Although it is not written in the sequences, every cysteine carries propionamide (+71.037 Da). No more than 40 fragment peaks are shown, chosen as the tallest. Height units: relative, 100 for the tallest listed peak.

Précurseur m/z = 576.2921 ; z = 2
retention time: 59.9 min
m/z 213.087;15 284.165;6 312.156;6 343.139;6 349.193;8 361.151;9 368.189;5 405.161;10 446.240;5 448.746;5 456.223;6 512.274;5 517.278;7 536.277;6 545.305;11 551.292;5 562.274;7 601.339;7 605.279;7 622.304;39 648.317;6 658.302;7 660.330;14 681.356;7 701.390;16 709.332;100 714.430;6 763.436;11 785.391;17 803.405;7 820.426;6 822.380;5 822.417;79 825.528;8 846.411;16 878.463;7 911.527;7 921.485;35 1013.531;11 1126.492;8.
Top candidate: ETVLSSWMAK
Probability correct: 99%
Mods: none | Formula: C51H82N12O16S | Theoretical neutral mass: 1150.5692 Da | Precursor error: +0.3 ppm | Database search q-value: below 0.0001 | Protein's organism: Homo sapiens | Neutral mass: 1150.570 Da | Order not fixed by the main ion series: E1-T2, S6-W7, M8-K10
Assigned peaks:
m/z 213.087;15(b2-H2O) 284.165;6(?) 312.156;6(b3-H2O) 343.139;6(internal-SSW-H2O) 349.193;8(y3) 361.151;9(internal-SSW) 368.189;5(?) 405.161;10(internal-SWM) 446.240;5(?) 448.746;5(?) 456.223;6(?) 512.274;5(b5-H2O) 517.278;7(?) 536.277;6(?) 545.305;11(?) 551.292;5(?) 562.274;7(?) 601.339;7(?) 605.279;7(y5-NH3) 622.304;39(y5) 648.317;6(?) 658.302;7(?) 660.330;14(?) 681.356;7(?) 701.390;16(?) 709.332;100(y6) 714.430;6(?) 763.436;11(?) 785.391;17(b7-H2O) 803.405;7(b7) 820.426;6(?) 822.380;5(?) 822.417;79(y7) 825.528;8(?) 846.411;16(?) 878.463;7(?) 911.527;7(?) 921.485;35(y8) 1013.531;11(?) 1126.492;8(?).

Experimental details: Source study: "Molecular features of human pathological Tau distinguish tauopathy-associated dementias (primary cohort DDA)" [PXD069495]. Species of origin: Homo sapiens. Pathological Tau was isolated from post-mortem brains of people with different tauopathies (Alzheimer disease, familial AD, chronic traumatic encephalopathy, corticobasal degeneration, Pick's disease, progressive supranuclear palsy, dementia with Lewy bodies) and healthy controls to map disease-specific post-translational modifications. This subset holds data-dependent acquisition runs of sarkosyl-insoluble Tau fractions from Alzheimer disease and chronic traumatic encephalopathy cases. Conditions of this sample: material: cerebral cortex; clinical group: Alzheimer disease; extract: sarkosyl-insoluble fraction. The enzyme used for digestion was trypsin. Analysis was carried out on timsTOF Pro.